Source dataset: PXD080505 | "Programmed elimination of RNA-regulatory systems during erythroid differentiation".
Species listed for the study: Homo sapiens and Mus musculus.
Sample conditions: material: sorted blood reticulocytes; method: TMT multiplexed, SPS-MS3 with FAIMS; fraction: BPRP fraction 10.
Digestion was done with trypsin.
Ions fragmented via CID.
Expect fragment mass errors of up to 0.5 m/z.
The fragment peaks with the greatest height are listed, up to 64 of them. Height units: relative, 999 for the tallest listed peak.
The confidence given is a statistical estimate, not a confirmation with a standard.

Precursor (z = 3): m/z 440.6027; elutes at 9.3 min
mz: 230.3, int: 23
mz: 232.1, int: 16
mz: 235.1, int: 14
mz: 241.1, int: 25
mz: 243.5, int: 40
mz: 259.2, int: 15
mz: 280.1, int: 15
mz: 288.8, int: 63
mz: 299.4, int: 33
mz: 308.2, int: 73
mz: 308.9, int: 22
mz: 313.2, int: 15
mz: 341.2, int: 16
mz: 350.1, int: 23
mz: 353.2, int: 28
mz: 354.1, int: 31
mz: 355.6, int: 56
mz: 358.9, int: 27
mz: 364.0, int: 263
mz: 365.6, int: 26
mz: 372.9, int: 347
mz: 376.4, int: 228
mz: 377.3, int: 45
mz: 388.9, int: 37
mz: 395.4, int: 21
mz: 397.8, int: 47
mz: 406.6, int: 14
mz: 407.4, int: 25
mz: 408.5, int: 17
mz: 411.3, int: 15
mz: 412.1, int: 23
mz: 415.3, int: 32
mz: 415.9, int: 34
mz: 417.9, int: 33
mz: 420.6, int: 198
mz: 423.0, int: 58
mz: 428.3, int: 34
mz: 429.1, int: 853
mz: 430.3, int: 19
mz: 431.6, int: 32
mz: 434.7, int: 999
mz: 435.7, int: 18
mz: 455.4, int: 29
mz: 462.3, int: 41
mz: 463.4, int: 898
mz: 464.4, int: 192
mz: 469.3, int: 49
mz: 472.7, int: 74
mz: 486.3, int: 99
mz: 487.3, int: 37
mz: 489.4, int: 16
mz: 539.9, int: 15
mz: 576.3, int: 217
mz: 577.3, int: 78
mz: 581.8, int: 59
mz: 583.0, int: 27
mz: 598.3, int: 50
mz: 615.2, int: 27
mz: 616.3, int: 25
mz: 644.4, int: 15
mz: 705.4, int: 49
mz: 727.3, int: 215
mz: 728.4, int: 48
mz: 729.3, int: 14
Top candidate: QK[+229.1629]EELSK[+229.1629] (probable)
Chemical formula: C52[13C]8H104N12[15N]2O18; Theoretical neutral mass: 1318.7862 Da; Share of listed intensity explained: 69%; Taxon: Mus musculus; Neutral mass: 1318.786 Da; Order not fixed by the main ion series: Q1-K2
Fragment assignments: 372.9 (b4++) | 376.4 (y1) | 377.3 (y1 13C) | 429.1 (b5++) | 434.7 (parent-H2O+++) | 463.4 (y2) | 464.4 (y2 13C) | 486.3 (b2) | 487.3 (b2 13C) | 576.3 (y3) | 577.3 (y3 13C) | 705.4 (y4) | 727.3 (b4-NH3) | 728.4 (b4-NH3 13C)